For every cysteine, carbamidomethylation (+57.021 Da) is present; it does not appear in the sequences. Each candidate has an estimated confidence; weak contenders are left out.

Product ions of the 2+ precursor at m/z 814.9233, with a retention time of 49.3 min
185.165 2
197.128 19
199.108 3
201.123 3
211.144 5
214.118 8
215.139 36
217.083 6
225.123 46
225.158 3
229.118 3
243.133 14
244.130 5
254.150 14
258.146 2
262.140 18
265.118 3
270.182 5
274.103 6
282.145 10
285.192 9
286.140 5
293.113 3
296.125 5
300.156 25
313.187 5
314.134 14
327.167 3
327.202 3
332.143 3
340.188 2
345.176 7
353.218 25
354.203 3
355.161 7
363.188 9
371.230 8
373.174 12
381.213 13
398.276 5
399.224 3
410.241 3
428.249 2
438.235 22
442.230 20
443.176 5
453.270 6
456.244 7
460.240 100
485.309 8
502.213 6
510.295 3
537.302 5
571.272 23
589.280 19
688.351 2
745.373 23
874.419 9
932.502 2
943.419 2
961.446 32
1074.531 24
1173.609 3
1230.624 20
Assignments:
mz,ion
262.140,y(2)
363.188,y(3)
460.240,y(4)
589.280,y(5)
688.351,y(6)
745.373,y(7)
874.419,y(8)
961.446,y(9)
1074.531,y(10)
1173.609,y(11)
1230.624,y(12)
243.133,b(2)
300.156,b(3)
399.224,b(4)
456.244,b(5)
244.130,y(2)-H2O
345.176,y(3)-H2O
442.230,y(4)-H2O
571.272,y(5)-H2O
225.123,b(2)-H2O
282.145,b(3)-H2O
381.213,b(4)-H2O
438.235,b(5)-H2O
537.302,b(6)-H2O
215.139,a(2)
371.230,a(4)
428.249,a(5)
199.108,PT internal
201.123,IS internal
214.118,GVG internal
217.083,SE internal
229.118,VE internal
270.182,LGV internal
274.103,SEG internal
286.140,EGV internal
296.125,PTD-H2O internal
313.187,GVGV internal
314.134,PTD internal
327.202,LGVG internal
373.174,SEGV internal
443.176,EPTD internal
Top candidate: ELGVGVISEGVEPTDK, near certain
Matched intensity: 81%; Precursor neutral mass: 1627.832 Da; Order not shown by the fragments: E1-L2, D15-K16

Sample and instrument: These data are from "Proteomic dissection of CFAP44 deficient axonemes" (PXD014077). This sample is of Leishmania mexicana MHOM/GT/2001/U1103 origin. The study asks how loss of the axonemal protein CFAP44 changes the protein composition of the Leishmania mexicana flagellar axoneme. Flagellar skeletons were purified from CFAP44 knockout promastigotes and the parental Cas9 T7 line and compared by label-free quantitative proteomics. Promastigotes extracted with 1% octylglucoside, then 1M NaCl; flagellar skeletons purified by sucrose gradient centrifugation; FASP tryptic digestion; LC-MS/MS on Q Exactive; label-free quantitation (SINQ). Sample details: strain: MHOM/GT/2001/U1103 Cas9 T7; material: flagellar skeletons (axonemes) of promastigotes; genotype: parental (Cas9 T7); extract: detergent- and salt-insoluble flagellar skeleton fraction. For digestion, trypsin was used. Fragment spectra were generated by HCD and measured on Q Exactive.